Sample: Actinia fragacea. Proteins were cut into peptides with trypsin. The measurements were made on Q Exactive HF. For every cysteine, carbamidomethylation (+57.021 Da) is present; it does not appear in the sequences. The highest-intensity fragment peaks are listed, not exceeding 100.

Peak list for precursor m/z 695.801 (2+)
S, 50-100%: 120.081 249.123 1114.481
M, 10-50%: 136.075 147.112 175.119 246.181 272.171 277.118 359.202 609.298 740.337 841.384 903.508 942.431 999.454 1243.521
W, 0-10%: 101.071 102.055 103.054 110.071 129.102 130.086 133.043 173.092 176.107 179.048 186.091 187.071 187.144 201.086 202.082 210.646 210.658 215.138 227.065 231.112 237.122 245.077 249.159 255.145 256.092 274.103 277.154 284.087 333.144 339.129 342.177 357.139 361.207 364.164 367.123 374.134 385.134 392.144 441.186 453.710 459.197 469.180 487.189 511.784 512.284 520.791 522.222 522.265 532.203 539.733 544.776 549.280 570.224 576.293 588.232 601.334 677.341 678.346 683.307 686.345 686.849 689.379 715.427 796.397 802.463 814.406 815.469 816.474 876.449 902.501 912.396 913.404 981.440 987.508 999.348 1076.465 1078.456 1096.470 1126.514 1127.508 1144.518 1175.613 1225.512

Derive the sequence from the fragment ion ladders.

The precursor ion (m/z 695.801, charge 2+) has a neutral mass of 1389.587 Da.

Here is the y series, read from the C-terminus and starting from water plus a proton (19.018):
y1 175.119: +156.101 = R
y2 272.171: +97.052 = P
y3 359.202: +87.031 = S
y4 522.265: +163.063 = Y
y5 609.298: +87.033 = S
y6 740.337: +131.039 = M
y7 841.384: +101.047 = T
y8 942.431: +101.047 = T
y9 999.454: +57.023 = G
y10 1114.481: +115.027 = D
y11 1243.521: +129.040 = E
Gap from the last y ion to MH+: 147.07 = F

The b-ion series, read from the N-terminus, with a start of 1.007 (one proton):
b2 277.118: +276.111 = maybe E + F; order not shown
b3 392.144: +115.026 = D

With a calculated mass of 1389.587 Da, FEDGTTMSYSPR is the matched peptide.

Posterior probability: 99%
Ion assignments: 102.055 = imm E, 120.081 = imm F, 136.075 = imm Y, 175.119 = y1, 227.065 = int ED-H2O, 245.077 = int ED, 249.123 = a2, 255.145 = y2-NH3, 256.092 = int DGT-H2O, 272.171 = y2, 274.103 = int DGT, 277.118 = b2, 342.177 = y3-NH3, 359.202 = y3, 374.134 = b3-H2O, 392.144 = b3, 522.265 = y4, 532.203 = b5-H2O, 609.298 = y5, 740.337 = y6, 841.384 = y7, 942.431 = y8, 981.440 = y9-H2O, 999.454 = y9, 1096.470 = y10-H2O, 1114.481 = y10, 1225.512 = y11-H2O, 1243.521 = y11